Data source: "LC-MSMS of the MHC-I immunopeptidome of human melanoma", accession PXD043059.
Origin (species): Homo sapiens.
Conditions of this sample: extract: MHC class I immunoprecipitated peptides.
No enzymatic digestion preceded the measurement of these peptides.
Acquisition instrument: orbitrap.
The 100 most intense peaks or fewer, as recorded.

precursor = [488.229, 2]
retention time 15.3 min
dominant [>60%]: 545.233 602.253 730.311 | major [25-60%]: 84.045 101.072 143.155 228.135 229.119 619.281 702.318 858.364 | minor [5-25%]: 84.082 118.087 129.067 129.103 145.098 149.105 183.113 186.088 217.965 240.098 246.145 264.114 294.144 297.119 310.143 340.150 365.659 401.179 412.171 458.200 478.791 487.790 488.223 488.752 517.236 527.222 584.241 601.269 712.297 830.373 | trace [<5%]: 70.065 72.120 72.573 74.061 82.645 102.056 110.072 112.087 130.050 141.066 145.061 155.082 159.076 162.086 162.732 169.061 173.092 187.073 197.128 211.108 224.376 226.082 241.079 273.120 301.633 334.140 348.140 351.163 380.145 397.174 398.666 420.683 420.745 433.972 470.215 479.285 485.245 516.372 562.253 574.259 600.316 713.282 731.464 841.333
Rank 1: REDGSGQQV
Confidence: secure
PTMs: none; Elemental formula: C37H62N14O17; Calculated monoisotopic mass: 974.4417 Da; Explained intensity: 67%; Bond coverage: 6 of 8; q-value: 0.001; Protein match: Nesprin-2 (SYNE2, Q8WXH0); Protein positions: 4558-4566; Organism: Homo sapiens; Observed mass: 974.443 Da; Order not shown by the fragments: R1-D3
Ion assignments: 84.045: E-H2O immonium | 101.072: Q immonium | 102.056: E immonium | 112.087: R-NH3 immonium | 118.087: y1 | 145.061: int GS | 186.088: int GQ | 228.135: y2-H2O | 229.119: y2-NH3 | 246.145: y2 | 264.114: b5-H2O²⁺ | 273.120: b5²⁺ | 301.633: b6²⁺ | 365.659: b7²⁺ | 401.179: b3 | 420.683: b8-H2O²⁺ | 458.200: b4 | 517.236: a5 | 527.222: b5-H2O | 545.233: b5 | 574.259: a6 | 584.241: b6-H2O | 602.253: b6 | 702.318: a7 | 712.297: b7-H2O | 713.282: b7-NH3 | 730.311: b7 | 830.373: a8 | 858.364: b8